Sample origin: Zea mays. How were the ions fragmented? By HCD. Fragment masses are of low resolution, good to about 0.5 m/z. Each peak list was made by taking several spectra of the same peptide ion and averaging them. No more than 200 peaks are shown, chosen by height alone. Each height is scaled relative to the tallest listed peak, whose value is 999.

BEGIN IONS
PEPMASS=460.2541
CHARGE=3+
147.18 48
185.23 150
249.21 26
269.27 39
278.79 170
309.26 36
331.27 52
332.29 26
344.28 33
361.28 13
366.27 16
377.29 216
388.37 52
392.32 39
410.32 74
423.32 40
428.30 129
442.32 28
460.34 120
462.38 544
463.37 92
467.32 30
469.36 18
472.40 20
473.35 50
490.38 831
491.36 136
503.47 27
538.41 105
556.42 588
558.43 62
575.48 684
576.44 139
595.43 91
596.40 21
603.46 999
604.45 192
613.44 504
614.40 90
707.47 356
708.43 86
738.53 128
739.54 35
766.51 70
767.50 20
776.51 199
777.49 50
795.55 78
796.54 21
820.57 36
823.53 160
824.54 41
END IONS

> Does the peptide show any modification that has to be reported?
No modifications to list.

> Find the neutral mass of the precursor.
Neutral mass = 3 × (m/z − 1.00728) = 1377.740 Da.

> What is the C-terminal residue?
Lysine (K).

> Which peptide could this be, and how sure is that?
#1 RGYLLYGPPGTGK (very high, 99%)

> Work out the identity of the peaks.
[(147.18, "y1"), (556.42, "y6"), (278.79, "y6^2"), (613.44, "y7"), (776.51, "y8"), (377.29, "b3"), (490.38, "b4"), (603.46, "b5"), (766.51, "b6"), (823.53, "b7"), (344.28, "y4-H2O"), (442.32, "y5-NH3"), (595.43, "y7-H2O"), (473.35, "b4-NH3"), (462.38, "a4"), (575.48, "a5"), (491.36, "b4+i"), (604.45, "b5+i"), (614.40, "y7+i"), (767.50, "b6+i"), (777.49, "y8+i"), (824.54, "b7+i")]

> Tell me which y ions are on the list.
y1, y6, y7 and y8.

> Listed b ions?
b3, b4, b5, b6 and b7.